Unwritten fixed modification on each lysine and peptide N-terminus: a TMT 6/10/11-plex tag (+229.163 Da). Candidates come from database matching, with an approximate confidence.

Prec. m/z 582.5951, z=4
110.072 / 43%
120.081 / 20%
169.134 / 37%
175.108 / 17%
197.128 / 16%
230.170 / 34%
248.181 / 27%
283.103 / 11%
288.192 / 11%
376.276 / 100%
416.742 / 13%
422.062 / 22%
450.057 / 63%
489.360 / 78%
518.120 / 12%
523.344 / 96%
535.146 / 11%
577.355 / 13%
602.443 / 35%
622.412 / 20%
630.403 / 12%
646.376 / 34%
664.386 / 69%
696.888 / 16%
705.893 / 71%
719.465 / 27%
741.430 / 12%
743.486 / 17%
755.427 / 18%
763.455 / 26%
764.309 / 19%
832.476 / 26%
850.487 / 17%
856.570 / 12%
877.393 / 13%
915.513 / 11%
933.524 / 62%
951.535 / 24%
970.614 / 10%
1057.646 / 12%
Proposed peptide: LSSLLLNSHTDVVPVFK (high)
Mods: only the fixed ones
Theoretical neutral mass: 2326.3666 Da
Mass error: -6.6 ppm
Explained intensity: 43%
Bond coverage: 11 of 16
Protein match: N-acyl-aliphatic-L-amino acid amidohydrolase (ACY1, F6R8T8)
Protein positions: 72-88
Taxon: Equus caballus
Precursor neutral mass: 2326.351 Da
Residues the ladder does not order: L1-L4, H9-D11
Labelled peaks:
* 376.28 = y1 +K
* 523.34 = y2 +F
* 622.41 = y3 +V
* 719.47 = y4 +P
* 630.40 = b4
* 743.49 = b5 +L
* 856.57 = b6 +L
* 970.61 = b7 +N
* 1057.65 = b8 +S
* 705.89 = b11(2+) +HTD
* 755.43 = b12(2+) +V
* 696.89 = b11-18(2+)
* 110.07 = H immonium
* 120.08 = F immonium
* 230.17 = intact tag

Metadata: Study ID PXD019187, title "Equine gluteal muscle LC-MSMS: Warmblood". The material is from Equus caballus. Digestion enzyme: trypsin. What were the spectra measured on? Q Exactive HF.